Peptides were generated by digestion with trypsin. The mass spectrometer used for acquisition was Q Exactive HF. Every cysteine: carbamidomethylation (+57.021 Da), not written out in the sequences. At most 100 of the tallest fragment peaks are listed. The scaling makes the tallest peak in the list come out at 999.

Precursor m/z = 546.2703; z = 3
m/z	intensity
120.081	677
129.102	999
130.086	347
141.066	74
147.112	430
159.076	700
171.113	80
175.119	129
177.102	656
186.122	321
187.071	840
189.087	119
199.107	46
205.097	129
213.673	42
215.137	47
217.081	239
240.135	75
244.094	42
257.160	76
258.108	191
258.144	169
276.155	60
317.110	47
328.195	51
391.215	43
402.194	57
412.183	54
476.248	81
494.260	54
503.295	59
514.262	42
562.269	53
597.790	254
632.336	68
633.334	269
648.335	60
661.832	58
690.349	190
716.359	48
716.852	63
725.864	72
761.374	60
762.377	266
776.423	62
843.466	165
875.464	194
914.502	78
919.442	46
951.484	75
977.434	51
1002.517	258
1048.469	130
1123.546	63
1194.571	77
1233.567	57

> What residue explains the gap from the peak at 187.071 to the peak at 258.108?
The gap comes to 71.037. The residue that fits is alanine (A), residue mass 71.037.

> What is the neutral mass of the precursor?
The expression (m/z − 1.00728) × 3 evaluates to 1635.789 Da.

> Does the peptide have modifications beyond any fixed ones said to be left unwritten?
Negative.

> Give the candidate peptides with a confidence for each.
DAAGKAGDSVRDAFEK
Conf.: secure

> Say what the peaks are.
  120.081 immonium F
  129.102 y1-H2O
  130.086 y1-NH3
  147.112 y1
  159.076 a2
  186.122 int. GK
  187.071 b2
  244.094 int. AGD
  257.160 int. AGK
  258.108 b3
  258.144 y2-H2O
  276.155 y2
  328.195 int. AAGK
  476.248 y8^2
  494.260 y4
  514.262 b6
  562.269 y10^2
  597.790 y11^2
  661.832 y12^2
  690.349 y13^2
  716.852 y14-H2O^2
  725.864 y14^2
  761.374 y15^2
  951.484 y8
  1123.546 y10
  1194.571 y11

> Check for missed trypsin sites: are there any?
The chain stayed uncut after K5 and R11, which makes 2.

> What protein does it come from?
CsbD family protein (NMQ05_15320, A0ACD4B4J5, Microbacterium maritypicum), residues 53 to 68.